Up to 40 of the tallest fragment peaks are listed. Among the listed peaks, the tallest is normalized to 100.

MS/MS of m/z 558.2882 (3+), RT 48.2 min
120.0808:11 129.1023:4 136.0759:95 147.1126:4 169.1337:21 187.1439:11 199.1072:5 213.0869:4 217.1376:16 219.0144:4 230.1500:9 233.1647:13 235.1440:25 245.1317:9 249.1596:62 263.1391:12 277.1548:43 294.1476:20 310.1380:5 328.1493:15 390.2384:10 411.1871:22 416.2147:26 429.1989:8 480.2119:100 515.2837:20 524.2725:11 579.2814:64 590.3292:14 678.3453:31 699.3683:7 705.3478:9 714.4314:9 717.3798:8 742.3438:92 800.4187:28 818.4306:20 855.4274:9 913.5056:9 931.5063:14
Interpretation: YILPTETIYVGEM[+15.9949]K - confident
Modified residues: oxidation on M13
Formula: C77H121N15O24S
Calculated mass: 1671.8430 Da
Precursor mass error: -0.1 ppm
Intensity explained: 84%
Backbone bonds with an ion: 9 of 13
Protein: MORN repeat-containing protein 5 (MORN5, Q5VZ52)
Residues: 23-36
Residues the ladder does not order: Y1-I2, P4-E6, G11-E12
Fragment annotation:
| m/z | ion |
|---|---|
| 129.1023 | y1-H2O |
| 136.0759 | immonium Y |
| 147.1126 | y1 |
| 199.1072 | internal PT |
| 230.1500 | y2-CH4SO |
| 235.1440 | internal YV-CO |
| 249.1596 | a2 |
| 263.1391 | internal YV |
| 277.1548 | b2 |
| 294.1476 | y2 |
| 310.1380 | internal PTE-H2O |
| 328.1493 | internal PTE |
| 390.2384 | b3 |
| 416.2147 | y4-CH4SO |
| 429.1989 | internal PTET |
| 480.2119 | y4 |
| 515.2837 | y5-CH4SO |
| 579.2814 | y5 |
| 678.3453 | y6-CH4SO |
| 699.3683 | b6-H2O |
| 705.3478 | internal PTETIY |
| 717.3798 | b6 |
| 742.3438 | y6 |
| 800.4187 | b7-H2O |
| 818.4306 | b7 |
| 855.4274 | y7 |
| 913.5056 | b8-H2O |
| 931.5063 | b8 |

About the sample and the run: Species: Homo sapiens. Digest: trypsin. Fragmentation | HCD.